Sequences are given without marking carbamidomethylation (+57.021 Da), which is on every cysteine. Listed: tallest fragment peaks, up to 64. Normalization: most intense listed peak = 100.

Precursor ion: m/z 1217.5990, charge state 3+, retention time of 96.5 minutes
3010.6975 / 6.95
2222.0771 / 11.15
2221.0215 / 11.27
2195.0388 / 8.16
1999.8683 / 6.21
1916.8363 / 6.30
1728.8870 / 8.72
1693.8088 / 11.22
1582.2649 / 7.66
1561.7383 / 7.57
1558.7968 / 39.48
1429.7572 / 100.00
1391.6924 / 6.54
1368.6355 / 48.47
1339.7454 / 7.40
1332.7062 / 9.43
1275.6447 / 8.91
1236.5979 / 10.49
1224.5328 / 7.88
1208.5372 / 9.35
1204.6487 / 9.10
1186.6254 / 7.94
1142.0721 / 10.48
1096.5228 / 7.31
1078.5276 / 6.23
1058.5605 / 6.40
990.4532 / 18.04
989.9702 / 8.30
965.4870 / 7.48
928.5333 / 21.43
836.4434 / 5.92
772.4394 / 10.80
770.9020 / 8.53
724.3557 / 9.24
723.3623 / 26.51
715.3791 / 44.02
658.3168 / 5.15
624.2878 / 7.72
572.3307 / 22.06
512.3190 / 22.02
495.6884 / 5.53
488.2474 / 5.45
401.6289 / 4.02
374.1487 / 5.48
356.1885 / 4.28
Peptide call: GMNALHVLEMSANPLDNN(+0.98)GIEPGAFEGVTVFHIR
Reliability: 45%
Lower-ranked matches: GMNALHVLEMSANPLDNNGIEPGAFEGVTVFHIR picked at isotope +1 45%; GMNALHVLEMSANPLDN(+0.98)NGIEPGAFEGVTVFHIR 10%
Protein: Asporin (ASPN, Q9BXN1)
Species: Homo sapiens
Precursor neutral mass: 3649.775 Da
Identified fragments, assuming the first: y13 at 1429.7572, b13 at 1368.6355, y13^2 at 715.3791, y14 at 1558.7968, b7 at 723.3623, y4 at 572.3307, y8 at 928.5333, b19^2 at 990.4532, b16 at 1693.8088, y6 at 772.4394, b12-H2O at 1236.5979, y21^2 at 1142.0721, y12 at 1332.7062, y10 at 1204.6487, y16 at 1728.8870, y14-H2O^2 at 770.9020, y10-H2O at 1186.6254, b6 at 624.2878, b15-NH3 at 1561.7383, b9 at 965.4870, b10 at 1096.5228, b10-H2O at 1078.5276, b8 at 836.4434, b4 at 374.1487

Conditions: Origin (species): Homo sapiens. Recorded for this sample: material: lung tissue; clinical group: adjacent non-malignant lung tissue; method: nanoLC-MS/MS, Q Exactive Plus, data-dependent, label-free. The sample was digested using trypsin. Fragmentation | HCD.